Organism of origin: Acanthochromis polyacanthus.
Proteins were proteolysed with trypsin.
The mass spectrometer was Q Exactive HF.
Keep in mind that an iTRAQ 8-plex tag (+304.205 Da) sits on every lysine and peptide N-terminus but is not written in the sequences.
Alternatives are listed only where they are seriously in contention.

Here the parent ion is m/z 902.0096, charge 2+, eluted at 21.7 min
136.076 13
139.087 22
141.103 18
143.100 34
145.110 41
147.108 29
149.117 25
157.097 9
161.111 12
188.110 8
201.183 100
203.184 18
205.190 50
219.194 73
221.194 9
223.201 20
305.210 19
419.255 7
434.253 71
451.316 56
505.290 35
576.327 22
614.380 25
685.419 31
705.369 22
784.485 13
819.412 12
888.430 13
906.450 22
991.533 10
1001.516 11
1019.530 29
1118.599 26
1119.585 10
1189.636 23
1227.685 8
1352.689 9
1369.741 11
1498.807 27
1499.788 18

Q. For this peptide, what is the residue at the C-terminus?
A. Lysine, symbol K.

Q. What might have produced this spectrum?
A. {"EAAENSLVAYK": 0.99}

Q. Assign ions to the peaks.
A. [(451.32, "y1"), (614.38, "y2"), (685.42, "y3"), (784.49, "y4"), (1227.69, "y8"), (434.25, "b1"), (505.29, "b2"), (576.33, "b3"), (705.37, "b4"), (819.41, "b5"), (906.45, "b6"), (1019.53, "b7"), (1118.60, "b8"), (1189.64, "b9"), (1352.69, "b10"), (888.43, "b6-H2O"), (1001.52, "b7-H2O"), (991.53, "a7"), (136.08, "imm Y"), (305.21, "intact tag")]